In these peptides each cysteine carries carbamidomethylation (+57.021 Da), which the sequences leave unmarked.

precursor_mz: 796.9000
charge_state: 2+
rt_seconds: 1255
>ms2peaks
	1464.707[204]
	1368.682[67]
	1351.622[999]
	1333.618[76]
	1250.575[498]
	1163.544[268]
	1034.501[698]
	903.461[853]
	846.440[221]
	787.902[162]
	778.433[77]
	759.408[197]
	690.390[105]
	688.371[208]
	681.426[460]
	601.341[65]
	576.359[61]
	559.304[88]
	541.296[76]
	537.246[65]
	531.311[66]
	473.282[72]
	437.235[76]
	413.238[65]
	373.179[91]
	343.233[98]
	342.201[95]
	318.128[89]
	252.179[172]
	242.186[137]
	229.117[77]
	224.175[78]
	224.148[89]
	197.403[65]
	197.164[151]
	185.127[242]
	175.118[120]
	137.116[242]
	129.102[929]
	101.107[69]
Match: KITSEMGSASQANIR
Confidence: fairly confident, 90%
Chemical formula: C64H113N21O24S | Observed mass: 1591.785 Da | Order not fixed by the main ion series: A12-I14
What each peak is:
y1: 175.12
y4: 473.28
y5: 601.34
y6: 688.37
y7: 759.41
y8: 846.44
y9: 903.46
y10: 1034.50
y11: 1163.54
y12: 1250.58
y13: 1351.62
y14: 1464.71
b2: 242.19
b3: 343.23
b5: 559.30
y13-H2O: 1333.62
b2-H2O: 224.18
b4-NH3: 413.24
b5-H2O: 541.30
a1: 101.11
a5: 531.31
p-H2O²⁺: 787.90
internal-TSE: 318.13

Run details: The sample material stems from Homo sapiens. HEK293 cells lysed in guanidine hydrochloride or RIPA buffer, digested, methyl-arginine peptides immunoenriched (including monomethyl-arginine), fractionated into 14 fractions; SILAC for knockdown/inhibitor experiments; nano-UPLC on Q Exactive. Sample details: strain: HEK293; material: cells; extract: total proteome; method: SILAC labelling; fraction: 01. For these spectra the fragmentation method was HCD.